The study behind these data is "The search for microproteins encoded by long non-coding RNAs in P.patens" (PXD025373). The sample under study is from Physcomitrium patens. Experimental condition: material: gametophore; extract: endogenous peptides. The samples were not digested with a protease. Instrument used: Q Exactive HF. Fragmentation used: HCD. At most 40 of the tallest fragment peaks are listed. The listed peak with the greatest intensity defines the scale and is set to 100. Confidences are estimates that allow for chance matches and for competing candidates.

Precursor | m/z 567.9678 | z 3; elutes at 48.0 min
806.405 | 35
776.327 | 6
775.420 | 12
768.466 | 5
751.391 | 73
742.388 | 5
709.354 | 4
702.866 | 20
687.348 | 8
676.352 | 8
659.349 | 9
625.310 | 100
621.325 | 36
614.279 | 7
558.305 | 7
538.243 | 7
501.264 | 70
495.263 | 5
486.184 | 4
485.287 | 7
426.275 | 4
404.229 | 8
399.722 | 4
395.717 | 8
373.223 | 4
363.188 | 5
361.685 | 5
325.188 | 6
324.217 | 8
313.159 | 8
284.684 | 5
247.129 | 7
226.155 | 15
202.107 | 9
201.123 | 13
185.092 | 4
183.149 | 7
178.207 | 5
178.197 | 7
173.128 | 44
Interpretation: SLPSEGDKIVELASEK (prob. 90%)
Elemental formula: C73H124N18O28; Calculated mass: 1700.8832 Da; Explained intensity: 45%; Backbone bonds with an ion: 6 of 15; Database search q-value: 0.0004; Protein match: Uncharacterized protein (LOC112276828, A0A2K1IF67); Residues: 69-84; Species: Physcomitrium patens; Precursor neutral mass: 1700.882 Da
Fragment ions: 173.13 a2, 201.12 b2, 363.19 y3, 486.18 int. PSEGD, 501.26 y14^3, 614.28 int. PSEGDK, 659.35 y12^2, 676.35 y6, 702.87 y13^2, 742.39 y14-18^2, 751.39 y14^2, 775.42 y7